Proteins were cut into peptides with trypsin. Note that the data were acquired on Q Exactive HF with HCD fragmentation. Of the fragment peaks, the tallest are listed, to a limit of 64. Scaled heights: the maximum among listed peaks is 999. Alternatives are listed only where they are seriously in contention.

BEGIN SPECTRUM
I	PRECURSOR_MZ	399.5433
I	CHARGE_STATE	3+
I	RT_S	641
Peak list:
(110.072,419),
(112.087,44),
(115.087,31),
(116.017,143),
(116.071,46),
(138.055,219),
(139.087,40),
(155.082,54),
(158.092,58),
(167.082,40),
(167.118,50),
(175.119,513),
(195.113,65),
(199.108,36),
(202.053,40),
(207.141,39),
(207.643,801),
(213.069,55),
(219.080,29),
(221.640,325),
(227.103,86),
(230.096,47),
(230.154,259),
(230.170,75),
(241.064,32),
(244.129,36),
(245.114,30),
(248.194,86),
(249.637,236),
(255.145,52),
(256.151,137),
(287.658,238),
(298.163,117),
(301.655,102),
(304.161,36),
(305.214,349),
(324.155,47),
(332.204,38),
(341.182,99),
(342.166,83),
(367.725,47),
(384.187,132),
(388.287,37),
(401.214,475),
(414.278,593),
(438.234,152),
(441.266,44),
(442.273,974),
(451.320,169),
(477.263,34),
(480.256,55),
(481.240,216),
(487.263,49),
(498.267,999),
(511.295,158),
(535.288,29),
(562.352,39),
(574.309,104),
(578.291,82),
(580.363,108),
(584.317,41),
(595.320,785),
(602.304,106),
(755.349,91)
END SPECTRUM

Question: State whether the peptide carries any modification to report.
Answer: Yes, list a TMTpro tag on the N-terminus and carbamidomethylation on C2.

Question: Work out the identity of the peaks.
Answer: 175.119 (y1+) | 304.161 (y2+) | 401.214 (y3+) | 498.267 (y4+) | 249.637 (y4++) | 595.320 (y5+) | 298.163 (y5++) | 755.349 (y6+) | 442.273 (b1+) | 221.640 (b1++) | 602.304 (b2+) | 301.655 (b2++) | 158.092 (y1-NH3+) | 384.187 (y3-NH3+) | 480.256 (y4-H2O+) | 481.240 (y4-NH3+) | 578.291 (y5-NH3+) | 414.278 (a1+) | 574.309 (a2+) | 167.118 (int. PP-CO) | 195.113 (int. PP) | 199.108 (int. PE-CO) | 227.103 (int. PE) | 324.155 (int. PPE) | 110.072 (imm. H) | 112.087 (imm. R-NH3) | 305.214 (whole tag)

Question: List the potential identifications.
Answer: [TMTpro]-HC[Carbamidomethyl]PPPER
How sure: high

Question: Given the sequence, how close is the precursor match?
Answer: With a calculated m/z of 399.5437, the error comes to -1.0 ppm.

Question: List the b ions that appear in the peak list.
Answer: b1 and b2.

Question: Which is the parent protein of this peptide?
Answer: Probable methyltransferase PMT1 (At3g23300, Q8H118), residues 116 to 122; the same sequence is also encoded elsewhere (other genes: 3).